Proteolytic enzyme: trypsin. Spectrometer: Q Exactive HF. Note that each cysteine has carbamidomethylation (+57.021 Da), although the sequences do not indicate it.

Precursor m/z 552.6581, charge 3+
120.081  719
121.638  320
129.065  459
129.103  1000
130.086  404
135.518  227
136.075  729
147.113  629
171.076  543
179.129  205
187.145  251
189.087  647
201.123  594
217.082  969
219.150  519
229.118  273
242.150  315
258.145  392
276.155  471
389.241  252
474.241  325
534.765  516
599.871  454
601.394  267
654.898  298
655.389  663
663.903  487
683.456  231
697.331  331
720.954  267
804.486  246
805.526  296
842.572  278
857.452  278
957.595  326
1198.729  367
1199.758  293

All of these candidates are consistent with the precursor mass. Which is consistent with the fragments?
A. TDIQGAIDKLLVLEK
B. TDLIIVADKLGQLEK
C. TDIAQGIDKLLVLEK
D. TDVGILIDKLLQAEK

A.

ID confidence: very strong, 99%
What each peak is: 129.103: y1-H2O, 217.082: b2, 655.389: y12-NH3^2+, 189.087: a2, 147.113: y1, 201.123: DI-CO internal, 663.903: y12^2+, 276.155: y2, 129.065: GA internal, 599.871: y11^2+, 130.086: y1-NH3, 258.145: y2-H2O, 1198.729: y11, 957.595: y8, 242.150: IQ internal, 654.898: y12-H2O^2+, 842.572: y7, 229.118: DI internal, 601.394: y5, 389.241: y3